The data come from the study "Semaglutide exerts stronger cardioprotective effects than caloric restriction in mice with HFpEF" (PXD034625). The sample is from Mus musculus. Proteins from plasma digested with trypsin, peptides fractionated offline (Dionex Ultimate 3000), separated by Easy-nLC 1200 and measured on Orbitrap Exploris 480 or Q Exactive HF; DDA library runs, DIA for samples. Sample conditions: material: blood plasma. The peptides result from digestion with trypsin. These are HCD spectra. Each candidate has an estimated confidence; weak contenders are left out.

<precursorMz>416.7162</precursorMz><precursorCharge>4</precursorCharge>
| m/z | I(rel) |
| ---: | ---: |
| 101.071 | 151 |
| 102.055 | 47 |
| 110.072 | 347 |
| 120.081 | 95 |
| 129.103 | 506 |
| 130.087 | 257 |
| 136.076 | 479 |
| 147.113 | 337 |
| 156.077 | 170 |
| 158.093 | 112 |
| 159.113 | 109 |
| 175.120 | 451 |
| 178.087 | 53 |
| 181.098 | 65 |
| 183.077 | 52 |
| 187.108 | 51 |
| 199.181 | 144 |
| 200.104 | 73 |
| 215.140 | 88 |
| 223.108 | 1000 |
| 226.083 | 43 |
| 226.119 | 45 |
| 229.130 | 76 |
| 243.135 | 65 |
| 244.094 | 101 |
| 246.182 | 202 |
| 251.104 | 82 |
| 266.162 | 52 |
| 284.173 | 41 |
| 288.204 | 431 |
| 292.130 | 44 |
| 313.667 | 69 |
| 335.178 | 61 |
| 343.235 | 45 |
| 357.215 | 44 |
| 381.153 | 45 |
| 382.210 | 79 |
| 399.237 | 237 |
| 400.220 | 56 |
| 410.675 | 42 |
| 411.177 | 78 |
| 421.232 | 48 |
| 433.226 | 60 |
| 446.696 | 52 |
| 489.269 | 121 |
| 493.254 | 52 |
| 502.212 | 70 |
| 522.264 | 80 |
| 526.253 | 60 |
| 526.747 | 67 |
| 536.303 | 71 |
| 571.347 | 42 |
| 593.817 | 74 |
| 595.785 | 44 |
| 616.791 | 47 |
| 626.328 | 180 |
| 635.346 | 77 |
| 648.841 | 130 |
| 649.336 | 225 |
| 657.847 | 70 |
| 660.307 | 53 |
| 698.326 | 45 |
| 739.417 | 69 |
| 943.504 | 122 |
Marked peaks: 129.103 y1-H2O | 136.076 immonium Y | 110.072 immonium H | 147.113 y1 | 130.087 y1-NH3 | 649.336 y11-NH3(2+) | 246.182 y2 | 626.328 y5 | 101.071 immonium Q | 648.841 y11-H2O(2+) | 943.504 y8 | 489.269 y4 | 159.113 a2 | 120.081 immonium F | 522.264 y13(3+) | 593.817 y10(2+) | 536.303 y9(2+) | 657.847 y11(2+) | 313.667 y5(2+) | 739.417 y6 | 493.254 y12(3+) | 187.108 b2 | 102.055 immonium E | 381.153 int(HNE) | 357.215 y3-H2O
Top hit: VSYQDKGFLHNEVK (99%)
Monoisotopic mass: 1662.8366 Da; Mass error: -0.5 ppm; Intensity explained: 47%; Backbone bonds with an ion: 11 of 13; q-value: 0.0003; Stretches of unproven order: G7-F8, N11-E12